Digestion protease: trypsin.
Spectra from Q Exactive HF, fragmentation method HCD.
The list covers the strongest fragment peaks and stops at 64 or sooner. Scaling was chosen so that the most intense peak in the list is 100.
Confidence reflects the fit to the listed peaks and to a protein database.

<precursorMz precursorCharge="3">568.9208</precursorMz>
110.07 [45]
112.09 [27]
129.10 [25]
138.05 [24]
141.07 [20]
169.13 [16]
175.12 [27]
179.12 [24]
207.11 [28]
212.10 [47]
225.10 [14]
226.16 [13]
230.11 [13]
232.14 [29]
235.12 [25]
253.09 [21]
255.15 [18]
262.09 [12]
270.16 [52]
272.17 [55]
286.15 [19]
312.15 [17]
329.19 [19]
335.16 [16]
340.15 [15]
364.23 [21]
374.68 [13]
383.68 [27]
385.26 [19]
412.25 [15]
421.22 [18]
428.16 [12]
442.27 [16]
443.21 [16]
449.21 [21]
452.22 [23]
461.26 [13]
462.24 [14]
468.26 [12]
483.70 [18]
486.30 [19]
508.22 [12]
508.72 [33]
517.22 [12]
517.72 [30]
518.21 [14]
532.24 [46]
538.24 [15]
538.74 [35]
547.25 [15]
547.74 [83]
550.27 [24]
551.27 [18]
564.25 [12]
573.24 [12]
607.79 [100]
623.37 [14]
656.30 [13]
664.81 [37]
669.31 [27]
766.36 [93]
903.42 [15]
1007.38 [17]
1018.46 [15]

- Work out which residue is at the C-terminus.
  R, arginine.

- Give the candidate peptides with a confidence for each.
  GTAM[Oxidation]NPVDHPHGGGEGR (confidence 99%)

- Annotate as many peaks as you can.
  * 110.07 = immonium H
* 112.09 = immonium R-NH3
* 141.07 = b2-H2O
* 175.12 = y1
* 212.10 = b3-H2O
* 230.11 = b3
* 232.14 = y2
* 335.16 = y7^2+
* 374.68 = y8-H2O^2+
* 383.68 = y8^2+
* 443.21 = y9-H2O^2+
* 449.21 = internal-PVDH
* 452.22 = y9^2+
* 532.24 = y6
* 607.79 = y12^2+
* 656.30 = y13-NH3^2+
* 664.81 = y13^2+
* 669.31 = y7
* 766.36 = y8
* 903.42 = y9
* 1018.46 = y10

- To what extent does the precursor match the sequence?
  -1.7 ppm, based on a calculated m/z of 568.9217.